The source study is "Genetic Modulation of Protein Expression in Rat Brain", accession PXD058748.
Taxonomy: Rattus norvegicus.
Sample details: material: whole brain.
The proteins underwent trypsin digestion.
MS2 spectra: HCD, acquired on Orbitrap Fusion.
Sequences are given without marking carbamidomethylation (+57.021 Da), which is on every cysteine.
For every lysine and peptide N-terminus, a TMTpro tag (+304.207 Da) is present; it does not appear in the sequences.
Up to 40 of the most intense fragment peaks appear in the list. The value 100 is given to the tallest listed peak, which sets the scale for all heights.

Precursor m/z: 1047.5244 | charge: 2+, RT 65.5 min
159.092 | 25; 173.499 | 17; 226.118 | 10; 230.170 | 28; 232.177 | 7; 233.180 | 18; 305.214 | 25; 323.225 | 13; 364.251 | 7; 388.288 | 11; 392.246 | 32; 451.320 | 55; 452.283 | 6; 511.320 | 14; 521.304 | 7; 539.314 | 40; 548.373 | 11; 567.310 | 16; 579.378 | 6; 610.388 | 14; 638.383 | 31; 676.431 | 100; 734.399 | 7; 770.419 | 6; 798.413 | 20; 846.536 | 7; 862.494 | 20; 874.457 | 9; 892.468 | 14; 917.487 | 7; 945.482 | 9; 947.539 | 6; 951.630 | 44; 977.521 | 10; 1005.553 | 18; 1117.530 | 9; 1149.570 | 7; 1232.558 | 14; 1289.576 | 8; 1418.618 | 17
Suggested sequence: SFVCFGDDGEPQK
Match confidence: very high, 99%
Modifications: only the fixed ones; Chemical formula: C80[13C]14H142N18[15N]4O29S; Theoretical neutral mass: 2093.0385 Da; Precursor error: -2.0 ppm; Bond coverage: 11 of 12; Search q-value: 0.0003; Protein: Calmodulin-regulated spectrin-associated protein 2 (Camsap2, D4AEC2); Position in protein: 1011-1023; Precursor neutral mass: 2093.034 Da; Order taken from the database: G6-D7
Peak annotations:
internal-PQ: 226.118
cleaved tag: 305.214
a1: 364.251
b1: 392.246
y1: 451.320
a2: 511.320
b2-H2O: 521.304
b2: 539.314
y2: 579.378
a3: 610.388
b3: 638.383
y3: 676.431
a4: 770.419
b4: 798.413
y5: 862.494
a5: 917.487
b5: 945.482
y6: 977.521
b7: 1117.530
y8: 1149.570
b8: 1232.558
b9: 1289.576
b10: 1418.618